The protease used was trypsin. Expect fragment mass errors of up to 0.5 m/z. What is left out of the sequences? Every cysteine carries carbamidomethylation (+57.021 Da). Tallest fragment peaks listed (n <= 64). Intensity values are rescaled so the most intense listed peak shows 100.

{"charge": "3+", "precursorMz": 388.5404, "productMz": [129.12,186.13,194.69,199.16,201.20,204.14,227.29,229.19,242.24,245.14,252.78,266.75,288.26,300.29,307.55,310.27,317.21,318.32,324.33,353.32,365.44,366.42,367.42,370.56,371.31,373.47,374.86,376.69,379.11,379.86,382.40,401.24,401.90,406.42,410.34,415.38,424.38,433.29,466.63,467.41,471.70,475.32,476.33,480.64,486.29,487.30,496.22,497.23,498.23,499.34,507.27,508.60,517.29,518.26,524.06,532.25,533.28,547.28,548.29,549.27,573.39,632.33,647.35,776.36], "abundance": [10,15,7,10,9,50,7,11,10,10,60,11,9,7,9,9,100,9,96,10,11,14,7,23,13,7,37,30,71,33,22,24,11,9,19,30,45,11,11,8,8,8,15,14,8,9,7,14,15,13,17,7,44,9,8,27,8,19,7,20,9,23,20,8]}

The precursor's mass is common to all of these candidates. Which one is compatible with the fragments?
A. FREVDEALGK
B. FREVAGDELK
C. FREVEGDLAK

Answer: A (FREVDEALGK).

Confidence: 0.99
Interpreted peaks: 317.21 y(3)+, 324.33 b(5)++, 204.14 y(2)+, 424.38 b(7)++, 517.29 y(5)+, 379.86 b(6)-H2O++, 532.25 b(4)+, 632.33 y(6)+, 647.35 b(5)+, 186.13 y(2)-H2O+, 366.42 y(7)++, 433.29 b(3)+, 266.75 b(4)++, 129.12 y(1)-H2O+, 518.26 y(5)+ isotope, 533.28 b(4)+ isotope, 776.36 b(6)+, 471.70 b(8)-H2O++, 300.29 y(3)-NH3+, 194.69 y(4)++